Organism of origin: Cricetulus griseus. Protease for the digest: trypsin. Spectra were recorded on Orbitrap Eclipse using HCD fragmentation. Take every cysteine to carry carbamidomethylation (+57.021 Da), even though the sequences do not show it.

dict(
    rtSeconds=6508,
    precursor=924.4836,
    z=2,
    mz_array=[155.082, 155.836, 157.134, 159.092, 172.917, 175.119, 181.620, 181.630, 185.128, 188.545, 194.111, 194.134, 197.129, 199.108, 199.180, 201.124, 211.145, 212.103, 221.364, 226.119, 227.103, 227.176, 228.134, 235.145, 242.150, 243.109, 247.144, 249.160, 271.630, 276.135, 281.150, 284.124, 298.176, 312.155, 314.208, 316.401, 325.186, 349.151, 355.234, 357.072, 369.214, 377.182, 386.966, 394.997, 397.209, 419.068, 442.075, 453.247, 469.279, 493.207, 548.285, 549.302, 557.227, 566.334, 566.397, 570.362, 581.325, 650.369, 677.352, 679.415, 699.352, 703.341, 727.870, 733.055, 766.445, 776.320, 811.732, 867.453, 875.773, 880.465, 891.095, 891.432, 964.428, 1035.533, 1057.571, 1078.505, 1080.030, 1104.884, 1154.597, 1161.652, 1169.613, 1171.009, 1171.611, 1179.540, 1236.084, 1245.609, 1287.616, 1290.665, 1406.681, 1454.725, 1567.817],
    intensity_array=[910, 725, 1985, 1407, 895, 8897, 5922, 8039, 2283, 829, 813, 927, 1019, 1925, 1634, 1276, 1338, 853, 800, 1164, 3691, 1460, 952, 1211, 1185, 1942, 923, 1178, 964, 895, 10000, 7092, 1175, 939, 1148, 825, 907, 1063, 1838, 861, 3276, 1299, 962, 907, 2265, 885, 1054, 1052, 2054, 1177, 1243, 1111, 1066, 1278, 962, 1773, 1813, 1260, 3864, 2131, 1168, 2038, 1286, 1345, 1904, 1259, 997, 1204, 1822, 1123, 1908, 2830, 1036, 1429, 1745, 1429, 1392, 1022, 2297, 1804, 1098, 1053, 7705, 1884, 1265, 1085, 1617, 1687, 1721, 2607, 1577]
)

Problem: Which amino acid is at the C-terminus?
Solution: V = valine.

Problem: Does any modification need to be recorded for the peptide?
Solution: None.

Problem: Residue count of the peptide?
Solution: Residues: 17.

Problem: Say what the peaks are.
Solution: {"199.180": "a2", "227.176": "b2", "281.150": "y2", "284.124": "internal-PEG", "298.176": "internal-PIS", "325.186": "internal-NPI", "355.234": "b3", "397.209": "internal-PEGI", "453.247": "internal-LQNP", "469.279": "b4", "549.302": "b5-NH3", "566.334": "b5", "677.352": "y6", "679.415": "b6", "766.445": "b7", "1057.571": "b10", "1154.597": "b11-NH3", "1171.611": "b11", "1454.725": "b14", "1567.817": "b15"}

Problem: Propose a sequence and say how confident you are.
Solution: {"ILQNPISSGFNPEGIYV": 0.99}

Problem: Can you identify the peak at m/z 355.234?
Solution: The identity of the m/z 355.234 peak is b3: the first 3 residues (ILQ), charge 1+.

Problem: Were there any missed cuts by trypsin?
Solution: The peptide contains none.

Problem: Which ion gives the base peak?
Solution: You are looking at y2 at m/z 281.150, which corresponds to the last 2 residues (YV), charge 1+.

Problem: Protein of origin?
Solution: Ras association (RalGDS/AF-6) domain family (N-terminal) member 8 (Rassf8, G3HXQ4), residues 403 to 419.